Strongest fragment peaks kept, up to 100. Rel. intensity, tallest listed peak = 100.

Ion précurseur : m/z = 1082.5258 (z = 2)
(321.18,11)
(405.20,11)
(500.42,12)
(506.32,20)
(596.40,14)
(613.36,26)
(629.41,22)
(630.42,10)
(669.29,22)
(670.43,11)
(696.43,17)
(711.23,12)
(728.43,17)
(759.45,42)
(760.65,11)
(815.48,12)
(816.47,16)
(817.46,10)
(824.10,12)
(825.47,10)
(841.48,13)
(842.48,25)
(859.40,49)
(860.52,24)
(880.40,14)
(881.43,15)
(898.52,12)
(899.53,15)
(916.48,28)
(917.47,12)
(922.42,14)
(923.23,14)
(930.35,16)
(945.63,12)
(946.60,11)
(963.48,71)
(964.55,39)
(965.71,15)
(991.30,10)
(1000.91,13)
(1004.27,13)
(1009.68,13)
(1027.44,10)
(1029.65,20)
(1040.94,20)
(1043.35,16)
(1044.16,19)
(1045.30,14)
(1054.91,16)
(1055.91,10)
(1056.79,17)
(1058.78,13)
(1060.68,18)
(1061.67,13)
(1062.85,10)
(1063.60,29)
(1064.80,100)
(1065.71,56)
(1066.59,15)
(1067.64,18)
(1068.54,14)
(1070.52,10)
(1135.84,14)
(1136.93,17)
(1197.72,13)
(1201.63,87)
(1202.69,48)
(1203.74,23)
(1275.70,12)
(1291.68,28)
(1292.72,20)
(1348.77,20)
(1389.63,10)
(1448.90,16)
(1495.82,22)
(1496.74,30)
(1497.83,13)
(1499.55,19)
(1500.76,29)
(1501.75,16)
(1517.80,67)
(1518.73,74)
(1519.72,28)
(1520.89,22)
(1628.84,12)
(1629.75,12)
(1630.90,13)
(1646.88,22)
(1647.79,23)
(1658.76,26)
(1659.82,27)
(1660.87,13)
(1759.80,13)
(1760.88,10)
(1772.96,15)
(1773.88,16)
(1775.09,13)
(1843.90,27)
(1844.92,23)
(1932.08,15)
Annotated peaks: 321.18 y3, 405.20 b4, 500.42 b5-H2O, 506.32 y5, 629.41 b6-H2O, 630.42 b6-H2O 13C, 669.29 y6, 670.43 y6 13C, 759.45 y13++, 816.47 y7, 817.46 y7 13C, 824.10 y14++, 963.48 y8, 964.55 y8 13C, 1029.65 b9, 1201.63 b11, 1202.69 b11 13C, 1291.68 y11, 1292.72 y11 13C, 1348.77 b12, 1495.82 b13, 1517.80 y13, 1518.73 y13 13C, 1646.88 y14, 1647.79 y14 13C, 1658.76 b14, 1659.82 b14 13C, 1759.80 y15, 1760.88 y15 13C, 1772.96 b15, 1773.88 b15 13C, 1843.90 b16, 1844.92 b16 13C
Candidate sequences:
  GTFVIEPERGDFFYNASSK (near certain, 99%)
Molecular formula: C99H142N24O31
Precursor mass error: +4.5 ppm
Cleavages seen: 11 of 18
Source protein: D-alanyl-D-alanine carboxypeptidase (ykuD, A0AB74H6L7)
Location: 104-122
Protein's organism: Streptococcus agalactiae

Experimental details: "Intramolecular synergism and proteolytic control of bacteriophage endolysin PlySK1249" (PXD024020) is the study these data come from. Species in the dataset: Streptococcus agalactiae FSL S3-026 and Streptococcus dysgalactiae subsp. equisimilis SK1249. Protease: trypsin. Fragment masses are of low resolution, good to about 0.5 m/z.